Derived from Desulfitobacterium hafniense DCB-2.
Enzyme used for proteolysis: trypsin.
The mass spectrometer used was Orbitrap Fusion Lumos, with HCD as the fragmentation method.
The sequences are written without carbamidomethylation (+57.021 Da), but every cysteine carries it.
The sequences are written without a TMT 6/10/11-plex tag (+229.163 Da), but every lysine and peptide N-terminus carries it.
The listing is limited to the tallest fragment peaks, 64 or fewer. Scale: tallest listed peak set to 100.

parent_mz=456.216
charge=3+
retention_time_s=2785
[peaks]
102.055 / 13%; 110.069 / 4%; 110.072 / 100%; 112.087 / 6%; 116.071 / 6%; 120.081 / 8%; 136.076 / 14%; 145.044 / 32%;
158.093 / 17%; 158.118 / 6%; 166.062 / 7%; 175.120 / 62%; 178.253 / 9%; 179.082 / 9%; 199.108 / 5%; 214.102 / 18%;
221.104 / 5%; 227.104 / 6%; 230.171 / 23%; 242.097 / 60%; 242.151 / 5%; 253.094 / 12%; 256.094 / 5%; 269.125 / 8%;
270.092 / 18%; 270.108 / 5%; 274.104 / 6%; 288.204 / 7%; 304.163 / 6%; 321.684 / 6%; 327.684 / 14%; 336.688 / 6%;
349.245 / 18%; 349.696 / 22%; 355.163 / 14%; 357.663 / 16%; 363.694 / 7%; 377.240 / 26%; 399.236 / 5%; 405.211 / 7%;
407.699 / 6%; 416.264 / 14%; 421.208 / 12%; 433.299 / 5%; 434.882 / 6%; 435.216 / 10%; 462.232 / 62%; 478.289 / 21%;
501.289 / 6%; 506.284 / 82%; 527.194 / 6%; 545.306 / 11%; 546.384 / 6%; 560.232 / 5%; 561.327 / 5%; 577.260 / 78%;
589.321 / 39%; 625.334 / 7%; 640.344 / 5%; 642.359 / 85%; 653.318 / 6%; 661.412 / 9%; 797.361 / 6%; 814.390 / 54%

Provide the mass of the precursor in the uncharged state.
1365.626 Da; that is (m/z − 1.00728) times 3.

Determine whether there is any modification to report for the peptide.
Yes. To be listed: oxidation on M3 and deamidation on Q8.

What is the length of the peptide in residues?
Length: 9 residues.

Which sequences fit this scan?
FEM[Oxidation]HDGTQ[Deamidated]R
Match confidence: 0.99

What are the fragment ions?
| m/z | ion |
|---|---|
| 102.055 | Imm-E |
| 110.072 | Imm-H |
| 112.087 | Imm-R-NH3 |
| 120.081 | Imm-F |
| 158.093 | y1-NH3 |
| 175.120 | y1 |
| 230.171 | intact tag |
| 253.094 | int(HD) |
| 256.094 | int(DGT-H2O) |
| 274.104 | int(DGT) |
| 304.163 | y2 |
| 349.245 | a1 |
| 357.663 | y6++ |
| 377.240 | b1 |
| 405.211 | y3 |
| 434.882 | prec-CH4SO+++ |
| 462.232 | y4 |
| 478.289 | a2 |
| 506.284 | b2 |
| 560.232 | y5-NH3 |
| 577.260 | y5 |
| 589.321 | b3-CH4SO |
| 653.318 | b3 |
| 797.361 | y7-CH4SO |

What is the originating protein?
Flagellar protein FlaG protein (Dhaf_4190, B8FTV5), residues 85 to 93.

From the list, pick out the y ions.
y1, y2, y3, y4, y5 and y6.

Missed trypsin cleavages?
Missed sites: 0.

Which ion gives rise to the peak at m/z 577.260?
That's y5 at m/z 577.260, in other words the last 5 residues (DGTQR), charge 1+.